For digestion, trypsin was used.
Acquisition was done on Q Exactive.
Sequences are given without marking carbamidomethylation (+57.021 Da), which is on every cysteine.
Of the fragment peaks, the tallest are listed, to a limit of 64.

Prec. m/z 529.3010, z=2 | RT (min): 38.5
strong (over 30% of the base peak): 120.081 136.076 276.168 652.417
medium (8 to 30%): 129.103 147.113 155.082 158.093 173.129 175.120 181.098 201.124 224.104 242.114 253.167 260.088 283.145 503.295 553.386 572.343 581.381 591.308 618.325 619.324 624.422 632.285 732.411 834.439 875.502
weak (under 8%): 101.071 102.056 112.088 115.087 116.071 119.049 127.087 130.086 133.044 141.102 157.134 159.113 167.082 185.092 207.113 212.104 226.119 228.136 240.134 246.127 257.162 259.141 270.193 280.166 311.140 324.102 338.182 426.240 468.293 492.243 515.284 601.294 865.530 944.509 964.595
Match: LSGDLPSIQK, 80%; else LSGDLPSLQK, 10%
Mass alone cannot separate the I and L versions.
Neutral mass: 1056.587 Da
Ion assignments (best match): 101.07 immonium Q, 129.10 y1-H2O, 130.09 y1-NH3, 147.11 y1, 173.13 a2, 201.12 b2, 240.13 b3-H2O, 257.16 y2-H2O, 572.34 y5, 944.51 y9
Likely co-fragmented peptide: IRPTLAPGSVVTDTR/3 at m/z 528.31, with 175.12 y1, 270.19 b2, 276.17 y2, 468.29 b4, 492.24 y4, 581.38 b5, 591.31 y5, 652.42 b6